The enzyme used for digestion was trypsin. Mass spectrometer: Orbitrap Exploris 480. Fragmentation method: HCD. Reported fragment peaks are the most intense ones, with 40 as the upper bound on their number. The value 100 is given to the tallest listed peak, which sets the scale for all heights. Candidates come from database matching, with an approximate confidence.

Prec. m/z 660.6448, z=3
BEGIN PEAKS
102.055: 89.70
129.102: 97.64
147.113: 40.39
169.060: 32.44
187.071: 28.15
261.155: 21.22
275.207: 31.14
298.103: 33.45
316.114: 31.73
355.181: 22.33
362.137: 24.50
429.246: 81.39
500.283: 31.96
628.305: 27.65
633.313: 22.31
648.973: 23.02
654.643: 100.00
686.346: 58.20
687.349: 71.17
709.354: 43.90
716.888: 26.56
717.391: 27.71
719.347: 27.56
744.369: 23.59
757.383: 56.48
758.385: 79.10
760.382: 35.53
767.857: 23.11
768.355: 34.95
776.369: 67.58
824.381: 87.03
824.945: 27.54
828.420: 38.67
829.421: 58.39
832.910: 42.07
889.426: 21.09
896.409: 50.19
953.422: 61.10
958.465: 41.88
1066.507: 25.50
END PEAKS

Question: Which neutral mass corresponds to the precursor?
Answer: It comes to 1978.913 Da, via (m/z − 1.00728) × 3.

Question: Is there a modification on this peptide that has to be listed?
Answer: Yes. Present: oxidation on M13.

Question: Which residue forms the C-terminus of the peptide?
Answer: K, lysine.

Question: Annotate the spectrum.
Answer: 147.11 (y1) | 275.21 (y2) | 709.35 (y6) | 355.18 (y6(2+)) | 824.38 (y7) | 953.42 (y8) | 1066.51 (y9) | 719.35 (y12(2+)) | 776.37 (y13(2+)) | 832.91 (y14(2+)) | 187.07 (b2) | 316.11 (b3) | 129.10 (y1-H2O) | 760.38 (y7-CH4SO) | 889.43 (y8-CH4SO) | 687.35 (y12-CH4SO(2+)) | 744.37 (y13-CH4SO(2+)) | 767.86 (y13-NH3(2+)) | 169.06 (b2-H2O) | 298.10 (b3-H2O) | 768.36 (b7-H2O) | 896.41 (b8-H2O) | 102.06 (a1) | 654.64 (precursor-H2O(3+))

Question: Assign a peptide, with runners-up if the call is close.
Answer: EGELNDKQLEDGM[Oxidation]TEKK (99%)
Probably co-isolated: VDM[Oxidation]EAAGEAPANK (2+, m/z 659.80): 261.16 (y2) | 362.14 (b3) | 429.25 (y4) | 500.28 (y5) | 686.35 (y7) | 757.38 (y8) | 828.42 (y9)